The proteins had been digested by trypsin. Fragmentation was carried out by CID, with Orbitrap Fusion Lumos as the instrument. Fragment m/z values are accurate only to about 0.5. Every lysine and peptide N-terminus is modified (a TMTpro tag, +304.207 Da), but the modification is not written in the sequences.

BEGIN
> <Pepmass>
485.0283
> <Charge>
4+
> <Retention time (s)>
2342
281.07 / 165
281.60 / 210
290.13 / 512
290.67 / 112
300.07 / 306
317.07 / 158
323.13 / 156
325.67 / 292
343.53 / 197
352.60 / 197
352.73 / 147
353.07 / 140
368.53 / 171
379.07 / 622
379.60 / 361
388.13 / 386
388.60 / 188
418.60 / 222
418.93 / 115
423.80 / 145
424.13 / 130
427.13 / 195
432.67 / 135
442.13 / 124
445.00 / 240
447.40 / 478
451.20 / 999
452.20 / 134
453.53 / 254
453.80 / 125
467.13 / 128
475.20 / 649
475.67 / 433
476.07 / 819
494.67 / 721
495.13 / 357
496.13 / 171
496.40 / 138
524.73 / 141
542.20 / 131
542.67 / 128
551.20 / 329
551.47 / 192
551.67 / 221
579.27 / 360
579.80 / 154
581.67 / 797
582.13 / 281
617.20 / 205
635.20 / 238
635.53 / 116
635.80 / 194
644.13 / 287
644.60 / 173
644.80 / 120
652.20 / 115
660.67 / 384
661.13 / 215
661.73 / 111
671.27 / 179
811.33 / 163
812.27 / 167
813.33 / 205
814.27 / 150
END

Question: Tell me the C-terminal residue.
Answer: It is lysine (K).

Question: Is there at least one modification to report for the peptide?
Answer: No, none to report.

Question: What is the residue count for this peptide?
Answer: 13 amino acid residues.

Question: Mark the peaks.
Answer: 451.20 -> y1 +K, 579.27 -> y2 +Q, 475.20 -> y6(2+), 524.73 -> y7(2+) +V, 581.67 -> y8(2+) +N, 660.67 -> y10(2+) +SA, 494.67 -> b7(2+), 551.20 -> b8(2+) +L, 579.80 -> b9(2+) +G, 644.60 -> b10(2+) +E, 452.20 -> y1 13C

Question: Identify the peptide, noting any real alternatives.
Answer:
1) PSQSANVLGEAQK (99%)

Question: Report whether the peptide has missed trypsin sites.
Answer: It has none.

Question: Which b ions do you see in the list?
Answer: b7, b8, b9 and b10.

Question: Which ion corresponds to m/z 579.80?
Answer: At m/z 579.80: b9(2+), corresponding to the first 9 residues (PSQSANVLG), charge 2+.